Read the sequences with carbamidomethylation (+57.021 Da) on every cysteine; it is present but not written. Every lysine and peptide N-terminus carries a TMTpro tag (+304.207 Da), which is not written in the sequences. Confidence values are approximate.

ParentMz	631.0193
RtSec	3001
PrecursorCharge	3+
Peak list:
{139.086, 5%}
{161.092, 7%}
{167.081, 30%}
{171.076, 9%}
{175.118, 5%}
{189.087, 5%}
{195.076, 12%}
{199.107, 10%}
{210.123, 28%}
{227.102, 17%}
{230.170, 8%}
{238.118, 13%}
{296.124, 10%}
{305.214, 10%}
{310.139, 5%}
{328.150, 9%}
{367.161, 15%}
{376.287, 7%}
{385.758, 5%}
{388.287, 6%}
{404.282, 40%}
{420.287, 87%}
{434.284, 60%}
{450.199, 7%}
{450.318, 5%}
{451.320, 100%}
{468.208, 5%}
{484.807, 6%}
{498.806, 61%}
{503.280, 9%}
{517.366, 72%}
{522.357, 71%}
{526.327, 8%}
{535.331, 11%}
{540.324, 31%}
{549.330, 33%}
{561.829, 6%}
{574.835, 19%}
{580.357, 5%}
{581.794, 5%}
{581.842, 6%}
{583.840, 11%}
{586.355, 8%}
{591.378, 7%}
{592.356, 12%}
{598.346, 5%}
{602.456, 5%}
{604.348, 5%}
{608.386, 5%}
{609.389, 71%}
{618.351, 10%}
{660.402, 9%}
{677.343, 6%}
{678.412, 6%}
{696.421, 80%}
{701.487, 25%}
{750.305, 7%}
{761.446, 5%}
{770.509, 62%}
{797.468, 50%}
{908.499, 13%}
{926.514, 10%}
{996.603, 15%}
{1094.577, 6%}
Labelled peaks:
  451.320 y1
  522.357 y2
  609.389 y3
  696.421 y4
  797.468 y5
  926.514 y6
  404.282 b1
  517.366 b2
  701.487 b4
  1094.577 b7
  591.378 y3-H2O
  592.356 y3-NH3
  678.412 y4-H2O
  908.499 y6-H2O
  503.280 y7-H2O 2+
  770.509 b5-H3PO4
  996.603 b7-H3PO4
  376.287 a1
  602.456 a3
  161.092 internal TS-CO
  171.076 internal TS-H2O
  189.087 internal TS
  199.107 internal PE-CO
  227.102 internal PE
  310.139 internal PET-H2O
  328.150 internal PET
  305.214 whole tag
Possible peptides:
1. VILAS[+79.9663]PETSSAK [0.99]
PTMs: phosphorylation on S5
Chemical formula: C68[13C]14H142N15[15N]4O28P
Error: +0.0 ppm
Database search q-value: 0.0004
Protein: Nuclear receptor subfamily 2 group C member 2 (NR2C2, P49116)
Location: 64-75
Taxon: Homo sapiens
Neutral mass: 1890.036 Da
Order not shown by the fragments: L3-A4, S5-P6

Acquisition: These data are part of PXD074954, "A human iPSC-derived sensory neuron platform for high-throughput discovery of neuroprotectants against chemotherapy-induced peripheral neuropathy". This one is from Homo sapiens. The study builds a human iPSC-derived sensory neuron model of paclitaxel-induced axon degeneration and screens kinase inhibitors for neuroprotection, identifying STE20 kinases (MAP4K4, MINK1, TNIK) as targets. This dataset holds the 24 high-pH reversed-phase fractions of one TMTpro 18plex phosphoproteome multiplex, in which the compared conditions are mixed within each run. The sample: run type: fraction series; extract: Fe-NTA phosphopeptide enrichment; fraction: 17. Proteins were subjected to digestion with trypsin. Peptides were fragmented with HCD and the spectra were recorded on Orbitrap Ascend.